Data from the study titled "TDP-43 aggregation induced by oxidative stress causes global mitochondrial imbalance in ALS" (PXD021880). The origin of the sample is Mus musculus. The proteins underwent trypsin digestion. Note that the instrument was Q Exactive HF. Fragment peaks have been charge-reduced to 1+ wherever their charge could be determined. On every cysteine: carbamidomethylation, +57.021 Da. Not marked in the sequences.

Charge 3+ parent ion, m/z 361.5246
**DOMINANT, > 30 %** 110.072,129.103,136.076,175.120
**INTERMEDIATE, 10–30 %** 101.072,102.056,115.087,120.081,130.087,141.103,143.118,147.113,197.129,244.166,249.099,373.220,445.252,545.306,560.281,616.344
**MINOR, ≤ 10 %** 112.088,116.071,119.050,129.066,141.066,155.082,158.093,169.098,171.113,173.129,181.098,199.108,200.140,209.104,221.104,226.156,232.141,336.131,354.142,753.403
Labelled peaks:
y1 +R 175.120
y3 +PT 373.220
y5 +TA 545.306
y6 +A 616.344
y7 +H 753.403
y1-NH3 158.093
a2 173.129
internal SEH-H2O 336.131
internal SEH 354.142
imm E 102.056
imm H 110.072
imm R-NH3 112.088
Best match: LSEHATAPTR
Match probability: 99%
Mods: none | Chemical formula: C45H75N15O16 | Precursor error: +0.3 ppm | Cleavages seen: 5 of 9 | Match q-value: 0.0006 | Measured neutral mass: 1081.552 Da | Order not fixed by the main ion series: L1-E3, T6-A7, P8-T9